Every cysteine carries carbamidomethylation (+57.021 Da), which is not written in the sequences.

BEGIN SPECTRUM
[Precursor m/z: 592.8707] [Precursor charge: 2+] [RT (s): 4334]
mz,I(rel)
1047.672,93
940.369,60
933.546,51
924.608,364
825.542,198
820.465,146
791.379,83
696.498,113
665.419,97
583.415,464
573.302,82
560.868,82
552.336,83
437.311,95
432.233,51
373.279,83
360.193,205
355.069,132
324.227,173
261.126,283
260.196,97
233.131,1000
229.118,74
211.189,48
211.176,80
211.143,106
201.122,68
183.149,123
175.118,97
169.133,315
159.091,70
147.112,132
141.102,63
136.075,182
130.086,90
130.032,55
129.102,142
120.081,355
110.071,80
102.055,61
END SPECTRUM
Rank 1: M[+15.9949]IVEIPLLIK
Assignment confidence: 0.99
Calculated monoisotopic mass: 1183.7250 Da
Precursor mass error: +1.5 ppm
Matched intensity: 64%
Bond coverage: 7 of 9
Protein match: Dynamin-related protein DNM1-like (LOC116298052, A0A6P8I472)
Protein positions: 318-327
Precursor neutral mass: 1183.727 Da
Stretches of unproven order: M1-I2, P6-L7
Marked peaks: 102.06 imm E, 129.10 y1-H2O, 130.09 y1-NH3, 147.11 y1, 183.15 internal IP-CO, 201.12 internal VE-CO, 211.14 internal IP, 229.12 internal VE, 233.13 a2, 260.20 y2, 261.13 b2, 324.23 internal IPL, 360.19 b3, 373.28 y3, 437.31 internal IPLL, 560.87 prec-CH4SO++, 583.42 y5, 696.50 y6, 825.54 y7, 924.61 y8

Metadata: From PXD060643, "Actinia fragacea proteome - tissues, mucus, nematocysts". Species: Actinia fragacea. Recorded for this sample: material: nematocysts; extract: SDT buffer protein extract, trypsin digest. The enzyme used for digestion was trypsin. The data come from Q Exactive HF.